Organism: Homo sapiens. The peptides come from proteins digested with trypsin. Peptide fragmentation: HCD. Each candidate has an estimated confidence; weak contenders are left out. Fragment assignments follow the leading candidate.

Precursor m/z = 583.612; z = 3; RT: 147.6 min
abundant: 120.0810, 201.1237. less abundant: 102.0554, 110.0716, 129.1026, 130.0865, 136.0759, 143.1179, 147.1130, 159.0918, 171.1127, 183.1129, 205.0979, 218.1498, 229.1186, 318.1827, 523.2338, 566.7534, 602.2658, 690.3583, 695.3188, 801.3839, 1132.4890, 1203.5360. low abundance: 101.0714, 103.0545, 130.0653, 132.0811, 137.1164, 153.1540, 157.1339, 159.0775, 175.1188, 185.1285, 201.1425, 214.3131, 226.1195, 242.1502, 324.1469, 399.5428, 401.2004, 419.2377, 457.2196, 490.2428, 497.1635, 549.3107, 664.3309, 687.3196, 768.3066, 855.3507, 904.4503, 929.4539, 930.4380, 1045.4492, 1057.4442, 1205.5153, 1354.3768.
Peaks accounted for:
y1 +K 147.11
y2 +A 218.15
y5 +LSM 549.31
y6 +D 664.33
y7 +H 801.38
y7^2 401.20
y8 +E 930.44
y9 +N[+0.9840] 1045.45
y9^2 523.23
y10 +S 1132.49
y10^2 566.75
y11 +A 1203.54
y11^2 602.27
y13^2 +GL 687.32
b2 +DL 229.12
y1-18 129.10
y1-17 130.09
a2 201.12
int(GL-28) 143.12
int(LA-28) 157.13
int(AS) 159.08
int(GL) 171.11
int(LA) 185.13
int(FG) 205.10
int(GLA) 242.15
int(LFG) 318.18
int(N[+0.9840]EHD) 497.16
imm E 102.06
imm H 110.07
imm F 120.08
First choice: DLFGLASN[+0.9840]EHDLSMAK, probability 0.99
Modifications: deamidation on N8
Cleavages seen: 11 of 15
Taxon: Homo sapiens
Observed mass: 1747.814 Da